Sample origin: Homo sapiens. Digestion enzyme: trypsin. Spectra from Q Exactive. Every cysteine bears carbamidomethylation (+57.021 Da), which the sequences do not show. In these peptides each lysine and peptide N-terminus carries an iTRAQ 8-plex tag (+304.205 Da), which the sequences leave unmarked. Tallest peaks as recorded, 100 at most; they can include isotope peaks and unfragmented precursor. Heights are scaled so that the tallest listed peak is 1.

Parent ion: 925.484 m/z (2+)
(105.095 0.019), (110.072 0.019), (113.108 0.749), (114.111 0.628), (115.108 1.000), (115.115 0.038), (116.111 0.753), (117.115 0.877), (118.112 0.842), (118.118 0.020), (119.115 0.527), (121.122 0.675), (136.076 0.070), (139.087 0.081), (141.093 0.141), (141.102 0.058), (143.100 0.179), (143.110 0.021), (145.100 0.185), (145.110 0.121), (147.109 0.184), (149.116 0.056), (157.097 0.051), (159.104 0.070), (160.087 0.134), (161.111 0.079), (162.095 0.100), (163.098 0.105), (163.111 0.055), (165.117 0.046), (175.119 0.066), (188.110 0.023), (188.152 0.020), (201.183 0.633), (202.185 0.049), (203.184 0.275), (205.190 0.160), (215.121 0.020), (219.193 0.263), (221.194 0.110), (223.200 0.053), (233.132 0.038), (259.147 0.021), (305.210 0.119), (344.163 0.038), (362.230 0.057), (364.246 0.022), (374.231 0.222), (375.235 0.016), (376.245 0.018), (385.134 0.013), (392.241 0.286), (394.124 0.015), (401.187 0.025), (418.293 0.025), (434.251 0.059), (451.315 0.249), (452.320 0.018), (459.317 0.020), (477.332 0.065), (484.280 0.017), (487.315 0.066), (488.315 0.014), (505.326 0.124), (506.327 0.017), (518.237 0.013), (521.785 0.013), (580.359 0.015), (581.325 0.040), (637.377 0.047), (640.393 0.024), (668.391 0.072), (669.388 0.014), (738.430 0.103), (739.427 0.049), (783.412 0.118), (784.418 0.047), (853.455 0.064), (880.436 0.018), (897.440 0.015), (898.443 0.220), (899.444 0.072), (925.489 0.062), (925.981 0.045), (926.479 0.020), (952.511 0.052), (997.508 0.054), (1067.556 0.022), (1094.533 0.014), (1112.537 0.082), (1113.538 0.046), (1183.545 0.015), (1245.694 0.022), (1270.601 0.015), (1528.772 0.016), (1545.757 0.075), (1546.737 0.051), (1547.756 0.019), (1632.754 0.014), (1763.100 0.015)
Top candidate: SLYDDVDTGEK
P(correct): 99%
PTMs: only the fixed ones
Share of listed intensity explained: 65%
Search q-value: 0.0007
Fragment assignments:
| m/z | ion |
|---|---|
| 113.108 | reporter ion |
| 114.111 | reporter ion |
| 115.108 | reporter ion |
| 115.115 | reporter ion |
| 116.111 | reporter ion |
| 117.115 | reporter ion |
| 118.112 | reporter ion |
| 118.118 | reporter ion |
| 119.115 | reporter ion |
| 121.122 | reporter ion |
| 136.076 | Y immonium |
| 305.210 | cleaved tag |
| 364.246 | a1 |
| 392.241 | b1 |
| 394.124 | int. YDD |
| 451.315 | y1 |
| 452.320 | y1 isotope |
| 477.332 | a2 |
| 487.315 | b2-H2O |
| 488.315 | b2-H2O isotope |
| 505.326 | b2 |
| 506.327 | b2 isotope |
| 580.359 | y2 |
| 637.377 | y3 |
| 640.393 | a3 |
| 668.391 | b3 |
| 738.430 | y4 |
| 739.427 | y4 isotope |
| 783.412 | b4 |
| 784.418 | b4 isotope |
| 853.455 | y5 |
| 880.436 | b5-H2O |
| 898.443 | b5 |
| 899.444 | b5 isotope |
| 952.511 | y6 |
| 997.508 | b6 |
| 1067.556 | y7 |
| 1094.533 | b7-H2O |
| 1112.537 | b7 |
| 1113.538 | b7 isotope |
| 1270.601 | b9 |